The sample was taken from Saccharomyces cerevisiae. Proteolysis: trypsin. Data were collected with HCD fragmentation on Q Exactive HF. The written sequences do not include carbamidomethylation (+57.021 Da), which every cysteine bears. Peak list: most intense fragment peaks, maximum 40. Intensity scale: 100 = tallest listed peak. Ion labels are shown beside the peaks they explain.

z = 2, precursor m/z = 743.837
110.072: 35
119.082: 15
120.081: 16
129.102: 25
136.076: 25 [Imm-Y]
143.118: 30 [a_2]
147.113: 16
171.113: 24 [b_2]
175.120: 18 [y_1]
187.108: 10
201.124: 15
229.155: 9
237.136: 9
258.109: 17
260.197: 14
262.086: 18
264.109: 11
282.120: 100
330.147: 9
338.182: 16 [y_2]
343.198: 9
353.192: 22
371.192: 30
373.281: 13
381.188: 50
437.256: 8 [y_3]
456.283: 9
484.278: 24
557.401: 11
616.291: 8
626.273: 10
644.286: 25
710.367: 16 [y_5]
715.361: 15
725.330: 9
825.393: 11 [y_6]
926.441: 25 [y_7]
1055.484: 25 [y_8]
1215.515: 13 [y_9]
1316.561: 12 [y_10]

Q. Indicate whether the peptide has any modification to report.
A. No, there is none to report.

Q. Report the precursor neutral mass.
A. A neutral mass of 1485.659 Da follows from (m/z − 1.00728) × 2.

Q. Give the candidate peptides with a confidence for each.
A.
* AVTCETDCLVYR 99%